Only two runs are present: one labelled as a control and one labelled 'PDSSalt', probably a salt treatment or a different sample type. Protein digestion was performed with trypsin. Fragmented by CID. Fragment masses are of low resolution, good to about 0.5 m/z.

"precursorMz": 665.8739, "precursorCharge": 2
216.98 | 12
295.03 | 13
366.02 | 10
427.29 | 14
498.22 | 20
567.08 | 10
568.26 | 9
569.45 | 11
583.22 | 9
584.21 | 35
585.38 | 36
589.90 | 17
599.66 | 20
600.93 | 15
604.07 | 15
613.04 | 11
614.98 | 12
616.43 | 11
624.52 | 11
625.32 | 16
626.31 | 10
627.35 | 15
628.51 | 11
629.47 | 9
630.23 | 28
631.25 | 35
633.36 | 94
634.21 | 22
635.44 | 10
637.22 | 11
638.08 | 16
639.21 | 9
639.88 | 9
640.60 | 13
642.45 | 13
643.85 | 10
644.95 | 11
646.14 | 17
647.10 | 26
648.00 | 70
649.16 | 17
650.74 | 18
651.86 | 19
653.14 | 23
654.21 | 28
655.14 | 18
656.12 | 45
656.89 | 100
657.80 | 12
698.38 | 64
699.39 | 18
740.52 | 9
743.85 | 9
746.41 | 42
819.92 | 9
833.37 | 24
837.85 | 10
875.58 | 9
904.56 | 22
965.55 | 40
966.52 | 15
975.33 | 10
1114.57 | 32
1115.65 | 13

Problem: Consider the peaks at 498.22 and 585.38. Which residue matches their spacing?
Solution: Spacing 87.16 -> serine (S), residue mass 87.03.

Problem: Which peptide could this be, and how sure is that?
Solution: FFAPGLLSAPLPT
Posterior probability: 0.99

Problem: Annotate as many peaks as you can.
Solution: 656.89 (precursor-H2O(2+)), 633.36 (b6), 698.38 (y7), 746.41 (b7), 965.55 (y10), 585.38 (y6), 1114.57 (b11), 833.37 (b8), 634.21 (b6 13C), 904.56 (b9), 498.22 (y5), 699.39 (y7 13C), 966.52 (y10 13C), 427.29 (y4), 295.03 (b2), 1115.65 (b11 13C), 216.98 (y2), 366.02 (b3)

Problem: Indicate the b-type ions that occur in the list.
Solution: b2, b3, b6, b7, b8, b9 and b11.

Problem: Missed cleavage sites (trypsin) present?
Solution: Missed sites: 0.

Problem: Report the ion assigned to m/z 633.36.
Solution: m/z 633.36 = b6; the first 6 residues (FFAPGL), charge 1+.